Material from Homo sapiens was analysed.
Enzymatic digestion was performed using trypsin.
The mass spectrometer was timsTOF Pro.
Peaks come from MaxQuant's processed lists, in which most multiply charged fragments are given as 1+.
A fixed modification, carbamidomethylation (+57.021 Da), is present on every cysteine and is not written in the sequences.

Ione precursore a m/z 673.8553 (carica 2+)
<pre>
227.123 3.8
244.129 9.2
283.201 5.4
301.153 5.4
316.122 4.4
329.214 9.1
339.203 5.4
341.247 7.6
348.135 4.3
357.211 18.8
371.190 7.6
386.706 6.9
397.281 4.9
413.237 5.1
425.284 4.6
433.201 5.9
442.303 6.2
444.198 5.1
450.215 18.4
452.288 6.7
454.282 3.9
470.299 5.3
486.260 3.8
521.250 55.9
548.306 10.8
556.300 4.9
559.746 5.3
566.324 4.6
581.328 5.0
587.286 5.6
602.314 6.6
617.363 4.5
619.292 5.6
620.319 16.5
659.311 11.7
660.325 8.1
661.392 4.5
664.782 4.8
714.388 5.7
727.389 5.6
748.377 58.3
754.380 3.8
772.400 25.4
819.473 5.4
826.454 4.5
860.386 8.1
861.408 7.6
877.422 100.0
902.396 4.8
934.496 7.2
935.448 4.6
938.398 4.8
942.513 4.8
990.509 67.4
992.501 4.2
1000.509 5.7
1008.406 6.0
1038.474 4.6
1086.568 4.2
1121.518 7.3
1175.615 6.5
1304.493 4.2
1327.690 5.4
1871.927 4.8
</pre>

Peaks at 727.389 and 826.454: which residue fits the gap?
A gap of 99.065 fits valine (V), residue mass 99.068.

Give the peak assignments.
450.215 y4; 521.250 y5; 620.319 y6; 748.377 y7; 877.422 y8; 990.509 y9; 244.129 b3; 357.211 b4; 470.299 b5; 727.389 b7; 826.454 b8; 602.314 y6-18; 860.386 y8-17; 1086.568 y10-17; 339.203 b4-18; 452.288 b5-18; 581.328 b6-18; 442.303 a5; 371.190 int. LEQ

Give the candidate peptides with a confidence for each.
ATALLEQVAGSMR
ID confidence: firm
Close rivals: none found

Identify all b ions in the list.
b3, b4, b5, b7 and b8.

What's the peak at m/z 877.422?
What appears at m/z 877.422 is y8, namely the last 8 residues (EQVAGSMR), charge 1+.

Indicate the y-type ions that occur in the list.
y4, y5, y6, y7, y8 and y9.